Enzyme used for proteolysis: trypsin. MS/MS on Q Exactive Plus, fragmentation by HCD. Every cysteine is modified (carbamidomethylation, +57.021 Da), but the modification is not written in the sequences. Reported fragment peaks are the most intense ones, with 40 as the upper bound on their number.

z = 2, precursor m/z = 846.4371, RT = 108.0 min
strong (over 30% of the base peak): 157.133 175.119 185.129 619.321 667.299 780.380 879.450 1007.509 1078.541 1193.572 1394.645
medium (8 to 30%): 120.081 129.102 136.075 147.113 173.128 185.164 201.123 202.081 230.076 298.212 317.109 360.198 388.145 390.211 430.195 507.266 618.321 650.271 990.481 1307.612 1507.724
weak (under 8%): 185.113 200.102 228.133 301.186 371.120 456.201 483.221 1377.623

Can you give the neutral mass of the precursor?
1690.860 Da = 2 × (m/z − 1.00728).

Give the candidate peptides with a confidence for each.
{"AILSNDAQVLCFGQR": "probable, 90%"}

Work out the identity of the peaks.
175.12 [y1], 360.20 [y3], 507.27 [y4], 667.30 [y5], 780.38 [y6], 879.45 [y7], 1007.51 [y8], 1078.54 [y9], 1193.57 [y10], 1307.61 [y11], 1394.65 [y12], 1507.72 [y13], 185.13 [b2], 298.21 [b3], 650.27 [y5-NH3], 990.48 [y8-NH3], 1377.62 [y12-NH3], 157.13 [a2], 173.13 [internal LS-CO], 200.10 [internal AQ], 201.12 [internal LS], 202.08 [internal SN], 228.13 [internal QV], 230.08 [internal ND], 317.11 [internal SND], 388.15 [internal SNDA], 430.20 [internal LSND], 120.08 [F immonium]